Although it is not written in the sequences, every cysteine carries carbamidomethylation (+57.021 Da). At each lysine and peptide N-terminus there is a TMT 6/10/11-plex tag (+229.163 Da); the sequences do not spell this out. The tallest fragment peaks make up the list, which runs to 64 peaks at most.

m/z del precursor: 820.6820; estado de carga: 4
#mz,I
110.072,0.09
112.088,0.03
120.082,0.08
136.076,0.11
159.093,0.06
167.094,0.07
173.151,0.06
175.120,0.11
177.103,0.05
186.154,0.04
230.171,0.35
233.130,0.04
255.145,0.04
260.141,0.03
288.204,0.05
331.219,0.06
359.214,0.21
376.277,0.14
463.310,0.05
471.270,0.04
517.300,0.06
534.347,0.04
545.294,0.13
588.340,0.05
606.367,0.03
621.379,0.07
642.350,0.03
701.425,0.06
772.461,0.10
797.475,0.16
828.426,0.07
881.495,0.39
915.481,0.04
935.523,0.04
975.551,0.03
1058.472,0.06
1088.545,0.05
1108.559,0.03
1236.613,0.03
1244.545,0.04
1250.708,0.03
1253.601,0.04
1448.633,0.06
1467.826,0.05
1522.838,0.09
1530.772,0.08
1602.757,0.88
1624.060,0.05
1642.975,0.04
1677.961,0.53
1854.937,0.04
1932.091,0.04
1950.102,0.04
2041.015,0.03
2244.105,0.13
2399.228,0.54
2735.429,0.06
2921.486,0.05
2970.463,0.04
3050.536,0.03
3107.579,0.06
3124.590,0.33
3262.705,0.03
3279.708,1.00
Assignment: EWPWPYRENDPLGGKDPYSASK - 99%
Molecular formula: C143[13C]12H226N33[15N]3O42
Theoretical neutral mass: 3278.6969 Da
Mass error: +0.6 ppm
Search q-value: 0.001
Protein: CDP-glucose 4,6-dehydratase (rfbG, Q0K7P9)
Species: Cupriavidus necator
Measured neutral mass: 3278.699 Da
Ion assignments: precursor at 3279.708, b(10) at 1602.757, b(16) at 2399.228, y(12) at 1677.961, y(6) at 881.495, intact tag at 230.171, b(1) at 359.214, int(PLGGKD) at 797.475, y(1) at 376.277, b(2) at 545.294, imm Y at 136.076, b(4) at 828.426, y(4) at 621.379, a(2) at 517.300, imm W at 159.093, y(20) at 2735.429, a(1) at 331.219, y(2) at 463.310, y(10) at 1467.826, y(21) at 2921.486, b(6) at 1088.545, y(3) at 534.347, imm R-NH3 at 112.088, b(3) at 642.350

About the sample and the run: Sample organism: Cupriavidus necator H16. Enzymatic digestion was performed using trypsin. Spectra were acquired on Q Exactive. Where isotope peaks gave a fragment's charge, it was converted to its singly charged m/z.